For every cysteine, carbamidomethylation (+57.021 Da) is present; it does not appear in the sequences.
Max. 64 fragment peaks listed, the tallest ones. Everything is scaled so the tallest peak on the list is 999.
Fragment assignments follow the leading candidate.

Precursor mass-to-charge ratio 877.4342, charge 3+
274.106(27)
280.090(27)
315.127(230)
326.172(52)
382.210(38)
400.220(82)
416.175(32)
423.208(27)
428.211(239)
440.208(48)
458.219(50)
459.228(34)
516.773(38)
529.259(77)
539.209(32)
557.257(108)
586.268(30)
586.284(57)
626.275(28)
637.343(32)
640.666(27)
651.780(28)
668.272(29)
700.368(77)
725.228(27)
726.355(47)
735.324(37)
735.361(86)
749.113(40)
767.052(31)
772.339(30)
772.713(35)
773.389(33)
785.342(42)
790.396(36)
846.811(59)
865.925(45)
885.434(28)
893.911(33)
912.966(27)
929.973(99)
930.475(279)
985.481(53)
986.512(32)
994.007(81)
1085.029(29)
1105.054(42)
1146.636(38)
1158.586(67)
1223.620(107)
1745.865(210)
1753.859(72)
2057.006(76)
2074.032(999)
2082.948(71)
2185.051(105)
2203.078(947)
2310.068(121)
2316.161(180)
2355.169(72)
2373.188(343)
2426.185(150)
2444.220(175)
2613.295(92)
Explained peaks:
y6	790.40
y10++	637.34
y14	1745.87
y15++	929.97
y16++	994.01
y17	2074.03
y18	2203.08
y19	2316.16
y19++	1158.59
y20	2373.19
y21	2444.22
b4	315.13
b5	428.21
b6	557.26
b8	772.34
b9	885.43
y6-NH3	773.39
y16-NH3++	985.48
y17-NH3	2057.01
y18-H2O	2185.05
y20-H2O	2355.17
y21-H2O	2426.19
b7-H2O	626.28
a5	400.22
a6	529.26
Ranked matches: {"DAAGLESQLQDTQELLQEETRQK": 0.90}
PTMs: none | Calculated monoisotopic mass: 2629.2831 Da | Error: -0.9 ppm | Bond coverage: 10 of 22 | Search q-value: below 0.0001 | Protein match: Myosin-10 (MYH10, Q27991) | Organism: Bos taurus | Measured neutral mass: 2629.281 Da

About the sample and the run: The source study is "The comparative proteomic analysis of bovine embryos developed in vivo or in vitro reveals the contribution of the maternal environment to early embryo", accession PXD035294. In terms of species, the sample is from Bos taurus. Recorded for this sample: material: pool of 4 embryos; time: blastocyst. The enzyme used for digestion was trypsin. Data were collected on timsTOF.